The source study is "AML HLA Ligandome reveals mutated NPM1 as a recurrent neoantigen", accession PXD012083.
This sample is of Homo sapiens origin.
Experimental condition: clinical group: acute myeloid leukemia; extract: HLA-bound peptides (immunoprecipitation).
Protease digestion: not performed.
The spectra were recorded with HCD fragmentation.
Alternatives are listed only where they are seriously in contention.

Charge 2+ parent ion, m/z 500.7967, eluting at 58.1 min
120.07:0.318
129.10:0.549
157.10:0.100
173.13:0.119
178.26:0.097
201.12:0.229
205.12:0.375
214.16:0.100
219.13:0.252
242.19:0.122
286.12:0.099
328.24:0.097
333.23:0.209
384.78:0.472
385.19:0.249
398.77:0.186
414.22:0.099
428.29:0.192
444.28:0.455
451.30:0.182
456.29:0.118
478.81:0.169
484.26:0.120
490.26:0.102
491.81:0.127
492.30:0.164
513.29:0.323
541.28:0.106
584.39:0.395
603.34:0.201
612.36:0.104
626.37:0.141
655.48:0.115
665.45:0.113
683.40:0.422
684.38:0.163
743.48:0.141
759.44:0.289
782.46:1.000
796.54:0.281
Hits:
#1 GVLKPGMVVT 0.90
Mods: none | Chemical formula: C45H81N11O12S | Bonds covered: 4 of 9 | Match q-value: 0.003 | Precursor neutral mass: 999.579 Da
Annotation: 120.07 [y1], 129.10 [a2], 157.10 [b2], 201.12 [y2-H2O], 219.13 [y2], 242.19 [a3], 286.12 [int(PGM)], 385.19 [int(PGMV)], 414.22 [int(KPGM)], 484.26 [int(PGMVV)], 683.40 [b7], 782.46 [b8]